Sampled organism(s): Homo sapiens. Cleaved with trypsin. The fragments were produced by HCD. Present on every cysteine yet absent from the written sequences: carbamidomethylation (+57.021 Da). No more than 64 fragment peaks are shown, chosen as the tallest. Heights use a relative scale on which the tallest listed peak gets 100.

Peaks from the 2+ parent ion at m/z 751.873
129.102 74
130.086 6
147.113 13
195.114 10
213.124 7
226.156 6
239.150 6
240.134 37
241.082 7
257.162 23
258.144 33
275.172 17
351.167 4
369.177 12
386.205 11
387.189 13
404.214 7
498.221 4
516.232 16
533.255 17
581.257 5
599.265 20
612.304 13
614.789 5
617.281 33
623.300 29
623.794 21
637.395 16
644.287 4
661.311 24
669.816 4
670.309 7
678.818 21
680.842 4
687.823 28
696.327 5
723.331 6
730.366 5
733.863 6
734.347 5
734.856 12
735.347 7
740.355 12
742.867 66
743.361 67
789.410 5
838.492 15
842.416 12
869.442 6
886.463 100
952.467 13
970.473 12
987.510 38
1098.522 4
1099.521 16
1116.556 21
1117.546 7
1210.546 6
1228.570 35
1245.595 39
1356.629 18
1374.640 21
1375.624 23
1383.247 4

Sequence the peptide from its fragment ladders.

The precursor ion (m/z 751.873, charge 2+) has a neutral mass of 1501.731 Da.

The y ladder begins at 19.018 (water plus a proton) and is read from the C-terminus:
y1 147.113: +128.095 = K
y2 275.172: +128.059 = Q
y3 404.214: +129.042 = E
y4 533.255: +129.041 = E
y5 661.311: +128.056 = Q
y6 789.410: +128.099 = K
y7 886.463: +97.053 = P
y8 987.510: +101.047 = T
y9 1116.556: +129.046 = E
y10 1245.595: +129.039 = E
y11 1374.640: +129.045 = E
How far from the last y ion to MH+? 128.10 = K

b-ion series, N-terminus onward, starting at 1.007 (a proton):
b2 258.144: +257.137 = a mass that would fit E + K, or R + T
b3 387.189: +129.045 = E
b4 516.232: +129.043 = E
b5 617.281: +101.049 = T
b7 842.416: +225.135 = a mass that would fit K + P
b8 970.473: +128.057 = Q
b9 1099.521: +129.048 = E
b10 1228.570: +129.049 = E
b11 1356.629: +128.059 = Q
From the final b ion to the whole peptide (MH+ minus water): 128.10 = K

Assigned peptide KEEETPKQEEQK, theoretical mass 1501.726 Da.

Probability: 0.99
Annotated peaks: 129.10 (y1-H2O), 130.09 (y1-NH3), 147.11 (y1), 226.16 (internal-PK), 240.13 (b2-H2O), 257.16 (y2-H2O), 258.14 (b2), 275.17 (y2), 369.18 (b3-H2O), 386.21 (y3-H2O), 387.19 (b3), 404.21 (y3), 498.22 (b4-H2O), 516.23 (b4), 533.26 (y4), 599.27 (b5-H2O), 614.79 (b10^2+), 617.28 (b5), 623.30 (y10^2+), 644.29 (y5-NH3), 661.31 (y5), 669.82 (b11-H2O^2+), 670.31 (b11-NH3^2+), 678.82 (b11^2+), 687.82 (y11^2+), 696.33 (b6-H2O), 740.36 (internal-PKQEEQ), 742.87 (p-H2O^2+), 743.36 (p-NH3^2+), 789.41 (y6), 842.42 (b7), 869.44 (y7-NH3), 886.46 (y7), 952.47 (b8-H2O), 970.47 (b8), 987.51 (y8), 1099.52 (b9), 1116.56 (y9), 1210.55 (b10-H2O), 1228.57 (b10), 1245.60 (y10), 1356.63 (b11), 1374.64 (y11)